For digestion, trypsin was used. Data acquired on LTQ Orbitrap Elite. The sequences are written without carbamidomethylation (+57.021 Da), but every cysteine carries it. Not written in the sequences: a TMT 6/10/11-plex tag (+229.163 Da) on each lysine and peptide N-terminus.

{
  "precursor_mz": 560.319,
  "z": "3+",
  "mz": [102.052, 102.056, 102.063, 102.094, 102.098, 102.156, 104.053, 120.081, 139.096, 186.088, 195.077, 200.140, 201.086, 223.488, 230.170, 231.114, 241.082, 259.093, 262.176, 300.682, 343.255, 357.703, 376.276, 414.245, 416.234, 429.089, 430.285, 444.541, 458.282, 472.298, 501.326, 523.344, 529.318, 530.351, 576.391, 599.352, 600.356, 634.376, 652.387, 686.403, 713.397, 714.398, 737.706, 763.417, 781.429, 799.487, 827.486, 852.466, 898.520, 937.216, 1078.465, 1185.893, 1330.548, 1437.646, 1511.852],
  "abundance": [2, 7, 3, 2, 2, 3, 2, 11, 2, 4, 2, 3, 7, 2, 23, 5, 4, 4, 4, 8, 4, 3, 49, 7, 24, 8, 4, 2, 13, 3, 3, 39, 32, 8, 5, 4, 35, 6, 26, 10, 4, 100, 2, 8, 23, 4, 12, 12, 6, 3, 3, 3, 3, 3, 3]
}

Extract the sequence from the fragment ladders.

For precursor m/z 560.319 and charge 3+: neutral mass 1677.935 Da.

Stepping through the y ions from the C-terminus, beginning from water plus a proton (19.018):
y1 376.276: +357.258 = K(+229.16)
y2 523.344: +147.068 = F
y3 652.387: +129.043 = E
y4 781.429: +129.042 = E
y5 852.466: +71.037 = A
End of the y ladder to MH+: 826.48 = a gap that this step does not resolve

b series read N-terminus first; origin at a proton (1.007):
b? 416.234: +415.227 = possibly W, or A + D, or E + G, after taking off the terminal +229.16 (order not shown)
b? 529.318: +113.084 = L/I
b? 600.356: +71.038 = A
b? 714.398: +114.042 = N
b? 827.486: +113.088 = L/I
b? 898.520: +71.034 = A

What the steps support is [415.227 Da]LANLAEEFK; they leave the rest open. Read L as L or I.

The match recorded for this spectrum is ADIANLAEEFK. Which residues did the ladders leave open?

[+229.1629]-AD weighs 415.227, for the gap of 415.227.
The peptide's calculated mass is 1677.934 Da.

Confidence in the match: 99%
Labelled peaks: 714.398 b5, 376.276 y1, 523.344 y2, 600.356 b4, 529.318 b3, 652.387 y3, 416.234 b2, 230.170 tag ion, 781.429 y4, 827.486 b6, 852.466 y5, 120.081 imm. F, 686.403 a5, 763.417 y4-H2O, 201.086 internal AE, 102.056 imm. E, 634.376 y3-H2O, 898.520 b7, 262.176 y2²⁺, 241.082 internal EE-H2O, 259.093 internal EE, 186.088 internal AN, 799.487 a6, 501.326 a3